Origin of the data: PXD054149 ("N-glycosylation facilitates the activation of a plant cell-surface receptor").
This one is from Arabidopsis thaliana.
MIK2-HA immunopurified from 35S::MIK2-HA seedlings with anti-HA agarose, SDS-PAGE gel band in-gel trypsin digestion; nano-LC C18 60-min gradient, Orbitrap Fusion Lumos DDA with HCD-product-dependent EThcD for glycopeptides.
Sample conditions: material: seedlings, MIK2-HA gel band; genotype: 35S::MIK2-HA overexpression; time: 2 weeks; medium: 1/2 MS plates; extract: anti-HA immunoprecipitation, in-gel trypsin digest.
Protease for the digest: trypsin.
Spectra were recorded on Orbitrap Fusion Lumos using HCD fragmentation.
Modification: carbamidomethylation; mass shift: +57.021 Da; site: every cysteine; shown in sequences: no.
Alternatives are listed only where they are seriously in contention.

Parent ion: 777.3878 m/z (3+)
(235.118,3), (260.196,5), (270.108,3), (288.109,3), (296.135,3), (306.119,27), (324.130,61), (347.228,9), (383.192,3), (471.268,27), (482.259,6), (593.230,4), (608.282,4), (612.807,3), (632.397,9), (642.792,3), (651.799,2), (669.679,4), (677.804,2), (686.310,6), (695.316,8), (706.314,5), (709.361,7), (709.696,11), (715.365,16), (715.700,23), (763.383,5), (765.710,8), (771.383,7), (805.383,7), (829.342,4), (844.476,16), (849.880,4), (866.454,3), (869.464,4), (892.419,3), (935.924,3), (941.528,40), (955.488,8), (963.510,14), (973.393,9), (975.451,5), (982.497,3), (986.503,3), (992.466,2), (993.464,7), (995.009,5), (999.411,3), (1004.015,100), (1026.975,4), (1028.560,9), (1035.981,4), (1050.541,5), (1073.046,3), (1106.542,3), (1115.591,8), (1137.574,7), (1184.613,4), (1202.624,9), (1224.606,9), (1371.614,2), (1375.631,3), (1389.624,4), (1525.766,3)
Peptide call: unidentified